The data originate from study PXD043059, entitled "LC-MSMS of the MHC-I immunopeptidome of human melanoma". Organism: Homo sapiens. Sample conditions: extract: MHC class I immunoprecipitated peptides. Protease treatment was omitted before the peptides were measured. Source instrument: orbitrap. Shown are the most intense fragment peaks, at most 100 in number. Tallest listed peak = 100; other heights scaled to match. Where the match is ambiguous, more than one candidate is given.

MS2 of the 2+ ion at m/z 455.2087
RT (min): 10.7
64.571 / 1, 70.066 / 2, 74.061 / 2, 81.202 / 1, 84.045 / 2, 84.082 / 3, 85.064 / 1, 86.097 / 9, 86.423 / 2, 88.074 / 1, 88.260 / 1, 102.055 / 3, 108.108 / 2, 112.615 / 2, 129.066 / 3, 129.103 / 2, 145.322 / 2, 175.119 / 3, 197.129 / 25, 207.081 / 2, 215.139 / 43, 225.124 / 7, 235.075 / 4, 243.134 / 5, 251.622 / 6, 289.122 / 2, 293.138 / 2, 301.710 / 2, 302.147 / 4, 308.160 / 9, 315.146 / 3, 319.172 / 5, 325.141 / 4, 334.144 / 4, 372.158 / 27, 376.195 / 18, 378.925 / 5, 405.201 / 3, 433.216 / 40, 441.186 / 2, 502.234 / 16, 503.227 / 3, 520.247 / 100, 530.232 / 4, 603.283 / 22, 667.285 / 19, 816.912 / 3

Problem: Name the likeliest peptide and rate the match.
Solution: EIM[+15.9949]SGGGSR, confident

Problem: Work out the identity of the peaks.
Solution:
520.247	y6
215.139	a2
433.216	y5
372.158	b3-H2O
603.283	y7-CH4SO
667.285	y7
376.195	y4
502.234	y6-H2O
86.097	Imm-L/I
225.124	b2-H2O
251.622	y6-H2O++
243.134	b2
319.172	y3
302.147	y3-NH3
325.141	y7-H2O++
235.075	M[+15.9949]S internal
334.144	y7++
175.119	y1
102.055	a1
207.081	M[+15.9949]S-CO internal
84.045	Imm-E-H2O